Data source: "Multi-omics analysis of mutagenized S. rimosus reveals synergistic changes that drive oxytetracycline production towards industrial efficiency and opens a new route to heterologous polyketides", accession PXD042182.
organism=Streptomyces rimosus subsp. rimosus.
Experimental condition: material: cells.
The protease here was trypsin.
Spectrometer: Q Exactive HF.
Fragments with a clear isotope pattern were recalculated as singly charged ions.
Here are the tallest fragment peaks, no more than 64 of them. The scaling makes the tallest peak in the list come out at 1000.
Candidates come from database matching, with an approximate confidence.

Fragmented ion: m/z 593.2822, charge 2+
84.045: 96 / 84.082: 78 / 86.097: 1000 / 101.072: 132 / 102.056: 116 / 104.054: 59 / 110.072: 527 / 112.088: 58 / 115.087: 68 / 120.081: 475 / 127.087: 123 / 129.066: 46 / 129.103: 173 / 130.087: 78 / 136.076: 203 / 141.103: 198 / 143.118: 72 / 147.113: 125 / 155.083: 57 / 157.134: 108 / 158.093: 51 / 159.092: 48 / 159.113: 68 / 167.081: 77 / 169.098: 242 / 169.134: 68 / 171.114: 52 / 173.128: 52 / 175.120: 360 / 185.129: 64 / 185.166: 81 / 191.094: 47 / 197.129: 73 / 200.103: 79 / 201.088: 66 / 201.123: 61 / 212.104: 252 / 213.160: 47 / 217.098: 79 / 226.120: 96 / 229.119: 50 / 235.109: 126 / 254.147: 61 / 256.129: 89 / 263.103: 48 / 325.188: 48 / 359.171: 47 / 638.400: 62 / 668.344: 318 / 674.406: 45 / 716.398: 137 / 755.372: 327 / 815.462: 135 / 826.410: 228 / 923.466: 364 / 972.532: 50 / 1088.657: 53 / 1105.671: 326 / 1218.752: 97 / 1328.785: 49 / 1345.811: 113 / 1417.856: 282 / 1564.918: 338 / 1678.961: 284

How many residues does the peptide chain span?
Residue count: 11.

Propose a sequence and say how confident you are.
1. FDPASPFGGYK (confidence 0.99)

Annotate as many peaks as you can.
84.082	imm K-NH3
120.081	imm F
129.103	y1-H2O
130.087	y1-NH3
136.076	imm Y
147.113	y1
235.109	a2
256.129	int(PAS)
263.103	b2
359.171	int(PFGG)
668.344	y6
755.372	y7
826.410	y8
923.466	y9

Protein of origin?
Aldehyde dehydrogenase AldA (aldA, A0ABY3YZF7), residues 447 to 457.

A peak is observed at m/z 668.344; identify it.
Ion: y6. m/z: 668.344. Corresponds to the last 6 residues (PFGGYK), charge 1+.